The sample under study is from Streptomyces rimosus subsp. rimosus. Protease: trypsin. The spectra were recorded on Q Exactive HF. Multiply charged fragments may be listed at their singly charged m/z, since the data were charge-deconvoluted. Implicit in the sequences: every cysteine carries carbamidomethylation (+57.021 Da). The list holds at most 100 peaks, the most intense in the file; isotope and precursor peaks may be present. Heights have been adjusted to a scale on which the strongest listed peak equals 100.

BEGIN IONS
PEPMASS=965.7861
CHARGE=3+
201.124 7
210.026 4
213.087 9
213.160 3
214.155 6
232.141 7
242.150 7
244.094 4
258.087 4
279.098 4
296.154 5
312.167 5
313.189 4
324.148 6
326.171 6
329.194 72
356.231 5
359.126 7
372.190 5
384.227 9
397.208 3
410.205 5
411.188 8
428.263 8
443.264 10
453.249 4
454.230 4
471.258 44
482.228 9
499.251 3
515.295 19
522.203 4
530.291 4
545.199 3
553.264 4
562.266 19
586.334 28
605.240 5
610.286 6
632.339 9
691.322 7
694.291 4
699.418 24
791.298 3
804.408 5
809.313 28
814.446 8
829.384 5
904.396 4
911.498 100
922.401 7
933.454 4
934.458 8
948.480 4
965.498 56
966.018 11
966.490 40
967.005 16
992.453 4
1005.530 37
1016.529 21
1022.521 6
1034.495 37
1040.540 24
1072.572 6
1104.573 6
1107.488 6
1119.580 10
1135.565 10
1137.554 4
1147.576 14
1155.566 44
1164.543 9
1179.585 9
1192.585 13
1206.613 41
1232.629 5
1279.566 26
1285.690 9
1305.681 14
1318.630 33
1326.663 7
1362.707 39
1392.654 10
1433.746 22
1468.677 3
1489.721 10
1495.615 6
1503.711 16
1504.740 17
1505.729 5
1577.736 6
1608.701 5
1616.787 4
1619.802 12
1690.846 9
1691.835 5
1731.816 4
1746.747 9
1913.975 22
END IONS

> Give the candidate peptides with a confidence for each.
DKGAVPCTYTADIGQYDEPDIASVPGR
Conf.: 99%

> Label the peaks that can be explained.
| m/z | ion |
|---|---|
| 213.087 | int PD |
| 232.141 | y_2 |
| 279.098 | int YD |
| 312.167 | y_3-NH3 |
| 326.171 | int PDI |
| 329.194 | y_3 |
| 356.231 | int KGAV |
| 372.190 | b_4 |
| 397.208 | int PDIA |
| 428.263 | y_4 |
| 443.264 | a_5 |
| 453.249 | b_5-H2O |
| 454.230 | b_5-NH3 |
| 471.258 | b_5 |
| 515.295 | y_5 |
| 522.203 | int PCTY |
| 586.334 | y_6 |
| 694.291 | int PCTYTA |
| 699.418 | y_7 |
| 814.446 | y_8 |
| 829.384 | b_8 |
| 911.498 | y_9 |
| 992.453 | b_9 |
| 1022.521 | y_10-H2O |
| 1040.540 | y_10 |
| 1137.554 | y_11-H2O |
| 1155.566 | y_11 |
| 1164.543 | b_11 |
| 1279.566 | b_12 |
| 1318.630 | y_12 |
| 1392.654 | b_13 |
| 1503.711 | y_14 |
| 1577.736 | b_15 |
| 1616.787 | y_15 |
| 1731.816 | y_16 |

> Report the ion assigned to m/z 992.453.
Ion b_9 is the peak at m/z 992.453: the first 9 residues (DKGAVPCTY), charge 1+.